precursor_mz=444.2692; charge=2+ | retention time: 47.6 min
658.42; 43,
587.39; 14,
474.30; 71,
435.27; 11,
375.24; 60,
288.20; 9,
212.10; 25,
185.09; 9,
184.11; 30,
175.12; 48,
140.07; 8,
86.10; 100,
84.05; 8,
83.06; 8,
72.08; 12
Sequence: QTALVSLR (very strong)
Mods: none
Formula: C38H70N12O12
Precursor mass error: +0.3 ppm
Matched intensity: 88%
Bonds covered: 6 of 7
Protein: F0F1 ATP synthase subunit B (NMQ05_10740, A0ACD4B1V9)
Residues: 133-140
Precursor neutral mass: 886.524 Da
Stretches of unproven order: Q1-T2
Interpreted peaks:
* 72.08 = imm. V
* 84.05 = imm. Q-NH3
* 86.10 = imm. L/I
* 175.12 = y1
* 212.10 = b2-H2O
* 288.20 = y2
* 375.24 = y3
* 435.27 = p-H2O²⁺
* 474.30 = y4
* 587.39 = y5
* 658.42 = y6

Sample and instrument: Sample origin: Microbacterium sp. enzyme=trypsin. Measured on Q Exactive HF.